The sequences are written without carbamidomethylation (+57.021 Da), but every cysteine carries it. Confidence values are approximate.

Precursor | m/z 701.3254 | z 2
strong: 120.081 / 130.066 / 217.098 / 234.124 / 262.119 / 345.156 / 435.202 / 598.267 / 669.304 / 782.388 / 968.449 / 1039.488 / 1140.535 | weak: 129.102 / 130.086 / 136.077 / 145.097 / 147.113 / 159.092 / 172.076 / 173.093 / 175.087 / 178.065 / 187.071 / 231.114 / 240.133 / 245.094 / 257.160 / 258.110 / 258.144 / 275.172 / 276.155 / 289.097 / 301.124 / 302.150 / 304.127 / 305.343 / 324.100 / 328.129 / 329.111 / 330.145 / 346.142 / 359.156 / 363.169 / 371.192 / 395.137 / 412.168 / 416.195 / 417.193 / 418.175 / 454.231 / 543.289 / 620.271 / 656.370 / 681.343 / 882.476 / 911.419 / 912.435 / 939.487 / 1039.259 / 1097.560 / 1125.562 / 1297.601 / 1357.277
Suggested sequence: NFTAGEIAYCQK
Confidence: near certain, 99%
Precursor error: -2.3 ppm
Explained intensity: 78%
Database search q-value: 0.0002
Neutral mass: 1400.636 Da
Order not fixed by the main ion series: N1-F2, G5-E6
Peak labels:
147.113 y(1)
275.172 y(2)
435.202 y(3)
598.267 y(4)
669.304 y(5)
782.388 y(6)
968.449 y(8)
1039.488 y(9)
1140.535 y(10)
262.119 b(2)
363.169 b(3)
620.271 b(6)
129.102 y(1)-H2O
130.086 y(1)-NH3
257.160 y(2)-H2O
258.144 y(2)-NH3
417.193 y(3)-H2O
418.175 y(3)-NH3
245.094 b(2)-NH3
345.156 b(3)-H2O
346.142 b(3)-NH3
416.195 b(4)-H2O
234.124 a(2)
145.097 int(TA-CO)
173.093 int(TA)
187.071 int(GE)
258.110 int(AGE)
289.097 int(CQ)
324.100 int(YC)
359.156 int(TAGE)
371.192 int(AGEI)
395.137 int(AYC)
120.081 F immonium
136.077 Y immonium

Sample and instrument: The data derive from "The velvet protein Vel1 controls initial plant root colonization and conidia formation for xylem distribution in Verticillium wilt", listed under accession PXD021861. Sampled organism(s): Verticillium dahliae JR2. Sample conditions: strain: JR2; material: vegetative mycelium; medium: potato dextrose medium; time: 72 h growth; extract: GFP-Trap affinity pull-down eluate. Proteins were proteolysed with trypsin. These are HCD spectra acquired on Q Exactive HF.